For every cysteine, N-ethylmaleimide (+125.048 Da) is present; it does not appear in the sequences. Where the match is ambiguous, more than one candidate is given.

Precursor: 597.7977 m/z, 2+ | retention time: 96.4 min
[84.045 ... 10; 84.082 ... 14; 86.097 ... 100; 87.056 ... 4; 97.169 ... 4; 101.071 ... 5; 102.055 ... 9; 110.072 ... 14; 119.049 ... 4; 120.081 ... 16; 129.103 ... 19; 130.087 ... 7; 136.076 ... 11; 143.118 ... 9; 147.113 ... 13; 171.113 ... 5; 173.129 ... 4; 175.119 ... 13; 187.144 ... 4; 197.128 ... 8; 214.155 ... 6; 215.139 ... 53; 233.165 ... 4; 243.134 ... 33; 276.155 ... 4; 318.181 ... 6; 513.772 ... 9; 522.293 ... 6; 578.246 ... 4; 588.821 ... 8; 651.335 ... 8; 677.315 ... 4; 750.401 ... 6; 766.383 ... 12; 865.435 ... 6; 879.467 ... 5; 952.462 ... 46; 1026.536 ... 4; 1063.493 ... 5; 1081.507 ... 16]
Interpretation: IESDVEFVQ(deam)K
Reliability: very strong, 99%
Chemical formula: C53H83N11O20 | Calculated mass: 1193.5816 Da | Error: -0.6 ppm | Backbone bonds with an ion: 8 of 9 | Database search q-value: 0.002 | Precursor neutral mass: 1193.581 Da | Residues the ladder does not order: F7-V8
Matched peaks:
ion	m/z
imm(E-H2O)	84.045
imm(K-NH3)	84.082
imm(L/I)	86.097
imm(E)	102.055
imm(F)	120.081
y1-H2O	129.103
y1-NH3	130.087
y1	147.113
a2	215.139
b2	243.134
y2	276.155
y4	522.293
y5	651.335
y6	750.401
y7	865.435
y8	952.462
y9-H2O	1063.493
y9	1081.507

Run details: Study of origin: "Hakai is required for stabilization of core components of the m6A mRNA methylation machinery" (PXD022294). The sample derives from Drosophila melanogaster. The sample: strain: S2R+; material: cells; genotype: control knockdown (lacZ dsRNA). Proteolysis was carried out with trypsin. Instrument used: Q Exactive Plus. Fragmentation used: HCD.